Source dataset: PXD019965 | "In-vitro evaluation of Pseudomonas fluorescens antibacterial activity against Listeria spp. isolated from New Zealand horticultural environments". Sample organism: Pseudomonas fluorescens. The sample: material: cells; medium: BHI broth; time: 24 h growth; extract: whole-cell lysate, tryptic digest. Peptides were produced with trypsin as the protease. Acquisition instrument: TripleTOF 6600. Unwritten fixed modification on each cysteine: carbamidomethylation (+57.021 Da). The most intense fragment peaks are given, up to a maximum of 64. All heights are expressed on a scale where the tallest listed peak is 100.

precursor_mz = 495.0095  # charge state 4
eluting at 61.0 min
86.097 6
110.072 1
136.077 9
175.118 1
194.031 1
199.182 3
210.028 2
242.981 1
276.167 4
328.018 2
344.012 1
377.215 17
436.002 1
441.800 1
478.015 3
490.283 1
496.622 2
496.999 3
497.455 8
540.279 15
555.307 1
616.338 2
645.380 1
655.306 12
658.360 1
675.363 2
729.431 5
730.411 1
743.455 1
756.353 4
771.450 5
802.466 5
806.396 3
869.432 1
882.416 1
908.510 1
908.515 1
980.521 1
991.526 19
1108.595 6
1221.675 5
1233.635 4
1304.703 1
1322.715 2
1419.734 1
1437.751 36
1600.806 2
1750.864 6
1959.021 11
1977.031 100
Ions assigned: Imm-L/I (86.10), Imm-H (110.07), Imm-Y (136.08), y1 (175.12), a2 (199.18), y2 (276.17), y3 (377.22), b9²⁺ (490.28), y4 (540.28), y5 (655.31), a7 (743.46), y6 (756.35), b7 (771.45), y7 (869.43), b8 (908.51), b10 (1108.60), b11 (1221.68), b12-H2O (1304.70), b12 (1322.72), b13-H2O (1419.73), b13 (1437.75), b14 (1600.81), y15 (1750.86), parent (1977.03)
Plausible peptides:
- LISRPGFHAELTDYTTR (99%)
Monoisotopic mass: 1976.0116 Da
Explained intensity: 74%
Backbone bonds with an ion: 11 of 16
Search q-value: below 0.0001
Species: Pseudomonas fluorescens